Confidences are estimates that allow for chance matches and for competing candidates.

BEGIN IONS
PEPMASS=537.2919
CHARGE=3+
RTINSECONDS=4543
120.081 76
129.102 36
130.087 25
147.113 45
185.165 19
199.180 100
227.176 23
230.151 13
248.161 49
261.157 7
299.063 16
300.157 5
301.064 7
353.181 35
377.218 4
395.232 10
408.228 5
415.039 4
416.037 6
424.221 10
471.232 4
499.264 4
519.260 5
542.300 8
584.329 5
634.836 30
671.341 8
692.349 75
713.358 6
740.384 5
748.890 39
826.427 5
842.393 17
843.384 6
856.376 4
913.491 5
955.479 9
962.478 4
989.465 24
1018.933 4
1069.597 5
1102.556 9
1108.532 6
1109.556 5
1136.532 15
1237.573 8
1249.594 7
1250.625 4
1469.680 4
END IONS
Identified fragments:
y1 147.113
y2 248.161
y3 395.232
y4 542.300
y5 671.341
y10^2 634.836
y11^2 692.349
y12^2 748.890
b2 227.176
y1-18 129.102
y1-17 130.087
y2-18 230.151
y3-18 377.218
y12-17^2 740.384
a2 199.180
internal LDA 300.157
internal DAQR 471.232
imm F 120.081
Possible identities: {"ILDAQRLEEFFTK": "99%"}
Modified residues: none
Calculated mass: 1608.8512 Da
Precursor mass error: +1.7 ppm
Bond coverage: 8 of 12
From protein: DNA endonuclease RBBP8 (Rbbp8, Q80YR6)
Position in protein: 50-62
Taxon: Mus musculus

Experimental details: Biological source: Mus musculus. Conditions of this sample: material: nuclear extract; extract: GFP-trap immunoprecipitate. The digest was prepared with trypsin. Fragment spectra were generated by HCD and measured on Q Exactive HF-X.